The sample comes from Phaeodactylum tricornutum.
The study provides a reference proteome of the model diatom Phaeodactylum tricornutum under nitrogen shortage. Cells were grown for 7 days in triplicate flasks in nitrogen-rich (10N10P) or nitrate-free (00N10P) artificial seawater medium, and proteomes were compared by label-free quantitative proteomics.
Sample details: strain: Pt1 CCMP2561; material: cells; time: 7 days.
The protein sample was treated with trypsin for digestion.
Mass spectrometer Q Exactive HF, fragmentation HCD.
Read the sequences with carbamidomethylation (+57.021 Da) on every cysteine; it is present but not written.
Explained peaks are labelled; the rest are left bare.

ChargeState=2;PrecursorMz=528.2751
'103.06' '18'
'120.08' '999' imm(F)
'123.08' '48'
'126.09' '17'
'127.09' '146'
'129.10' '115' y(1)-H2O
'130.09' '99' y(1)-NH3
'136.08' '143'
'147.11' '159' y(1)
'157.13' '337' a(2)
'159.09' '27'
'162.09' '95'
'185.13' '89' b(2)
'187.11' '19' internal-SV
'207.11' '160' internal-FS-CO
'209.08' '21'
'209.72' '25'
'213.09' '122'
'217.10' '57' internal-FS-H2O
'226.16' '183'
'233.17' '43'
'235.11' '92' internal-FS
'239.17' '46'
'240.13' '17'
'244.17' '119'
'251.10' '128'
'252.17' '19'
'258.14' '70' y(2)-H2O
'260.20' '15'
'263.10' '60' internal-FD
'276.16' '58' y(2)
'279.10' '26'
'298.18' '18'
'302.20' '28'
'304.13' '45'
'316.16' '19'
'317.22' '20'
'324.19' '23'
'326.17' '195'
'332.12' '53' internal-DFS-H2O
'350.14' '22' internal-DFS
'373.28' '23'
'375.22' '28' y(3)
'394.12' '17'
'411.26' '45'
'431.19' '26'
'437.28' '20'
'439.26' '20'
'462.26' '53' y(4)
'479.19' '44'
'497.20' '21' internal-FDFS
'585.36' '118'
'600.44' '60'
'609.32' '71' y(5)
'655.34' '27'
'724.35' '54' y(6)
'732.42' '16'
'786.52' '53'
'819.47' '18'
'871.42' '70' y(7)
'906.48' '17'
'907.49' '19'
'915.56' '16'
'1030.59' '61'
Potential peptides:
1) ALFDFSVEK	99%
Theoretical neutral mass: 1054.5335 Da; Precursor error: +2.0 ppm; Intensity explained: 55%; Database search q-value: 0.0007; Protein match: ATP synthase subunit delta, chloroplastic (atpD, A0T0F0); Protein positions: 17-25; Precursor neutral mass: 1054.536 Da; Residues whose order the peaks leave open: A1-L2